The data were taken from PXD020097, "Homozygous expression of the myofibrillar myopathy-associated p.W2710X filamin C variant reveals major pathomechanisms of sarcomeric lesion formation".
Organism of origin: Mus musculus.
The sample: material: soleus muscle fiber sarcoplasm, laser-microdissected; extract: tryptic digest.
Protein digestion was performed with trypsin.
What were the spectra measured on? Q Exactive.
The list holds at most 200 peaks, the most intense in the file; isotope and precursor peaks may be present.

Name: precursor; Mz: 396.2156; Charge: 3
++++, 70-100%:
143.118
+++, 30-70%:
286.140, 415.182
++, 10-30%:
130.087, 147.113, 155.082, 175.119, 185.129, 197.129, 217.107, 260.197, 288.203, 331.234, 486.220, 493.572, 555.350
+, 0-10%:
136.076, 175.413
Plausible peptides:
  (cam)-LDEAEQLALK - 35%
  (cam)-LDEAEQIALK - 35%
Identified fragments, assuming the first:
- y1 +K, 147.11
- y2 +L, 260.20
- y3 +A, 331.23
- b2 +(cam)-LD, 286.14
- b3 +E, 415.18
- b4 +A, 486.22
- y1-NH3, 130.09
- y5-NH3, 555.35
- a1, 143.12
- internal-LA, 185.13